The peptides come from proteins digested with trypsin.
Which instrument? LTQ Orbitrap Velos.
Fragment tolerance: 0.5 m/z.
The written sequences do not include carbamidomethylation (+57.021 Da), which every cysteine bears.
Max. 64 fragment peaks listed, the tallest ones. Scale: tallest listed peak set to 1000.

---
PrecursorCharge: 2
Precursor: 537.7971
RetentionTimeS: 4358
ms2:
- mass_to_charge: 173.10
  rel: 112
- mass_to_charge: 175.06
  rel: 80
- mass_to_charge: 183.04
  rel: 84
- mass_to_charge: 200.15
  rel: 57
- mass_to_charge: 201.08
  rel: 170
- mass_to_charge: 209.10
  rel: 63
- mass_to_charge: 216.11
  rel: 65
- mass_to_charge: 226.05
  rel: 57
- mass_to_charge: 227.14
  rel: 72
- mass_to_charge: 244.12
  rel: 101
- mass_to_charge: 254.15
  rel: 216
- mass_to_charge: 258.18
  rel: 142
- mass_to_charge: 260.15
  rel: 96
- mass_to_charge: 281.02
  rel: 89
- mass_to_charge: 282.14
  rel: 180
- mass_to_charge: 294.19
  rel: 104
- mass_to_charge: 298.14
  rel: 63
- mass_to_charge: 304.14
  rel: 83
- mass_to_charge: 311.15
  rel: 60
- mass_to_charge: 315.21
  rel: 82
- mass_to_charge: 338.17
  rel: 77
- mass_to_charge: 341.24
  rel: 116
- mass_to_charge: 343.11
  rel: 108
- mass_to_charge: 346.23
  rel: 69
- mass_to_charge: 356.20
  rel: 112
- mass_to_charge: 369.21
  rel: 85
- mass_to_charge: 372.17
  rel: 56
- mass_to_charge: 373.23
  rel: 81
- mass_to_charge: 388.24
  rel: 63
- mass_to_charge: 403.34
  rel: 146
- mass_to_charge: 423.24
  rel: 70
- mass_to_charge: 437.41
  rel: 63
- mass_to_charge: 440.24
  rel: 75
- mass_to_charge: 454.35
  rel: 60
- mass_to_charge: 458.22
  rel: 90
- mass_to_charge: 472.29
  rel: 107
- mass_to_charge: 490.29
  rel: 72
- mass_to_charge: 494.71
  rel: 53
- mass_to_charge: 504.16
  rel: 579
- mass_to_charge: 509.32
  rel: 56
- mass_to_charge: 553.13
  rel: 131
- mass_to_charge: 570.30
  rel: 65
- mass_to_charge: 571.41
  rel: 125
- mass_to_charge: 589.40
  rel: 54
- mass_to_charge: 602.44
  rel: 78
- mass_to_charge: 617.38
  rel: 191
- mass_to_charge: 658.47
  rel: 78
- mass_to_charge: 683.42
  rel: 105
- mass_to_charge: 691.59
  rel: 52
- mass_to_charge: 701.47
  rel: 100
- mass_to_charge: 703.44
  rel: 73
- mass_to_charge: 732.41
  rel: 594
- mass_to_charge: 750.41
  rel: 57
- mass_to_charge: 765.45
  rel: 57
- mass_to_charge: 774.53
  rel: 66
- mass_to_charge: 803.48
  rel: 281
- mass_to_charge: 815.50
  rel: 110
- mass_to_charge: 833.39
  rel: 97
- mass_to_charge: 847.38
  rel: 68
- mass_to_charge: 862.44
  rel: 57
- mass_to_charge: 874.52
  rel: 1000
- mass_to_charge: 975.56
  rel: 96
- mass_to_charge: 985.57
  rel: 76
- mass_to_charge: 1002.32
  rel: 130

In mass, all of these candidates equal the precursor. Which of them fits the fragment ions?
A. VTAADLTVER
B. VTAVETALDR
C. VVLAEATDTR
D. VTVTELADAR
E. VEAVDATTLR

A, namely VTAADLTVER.

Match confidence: high
Peak annotations: y_8 874.52, y_6 732.41, y_4 504.16, y_7 803.48, b_3-H2O 254.15, y_5 617.38, b_2 201.08, y_3 403.34, b_6 571.41, a_2 173.10, b_4 343.11, a_3 244.12, y_9 975.56, b_5 458.22, y_2 304.14, a_4 315.21, y_1 175.06, b_5-H2O 440.24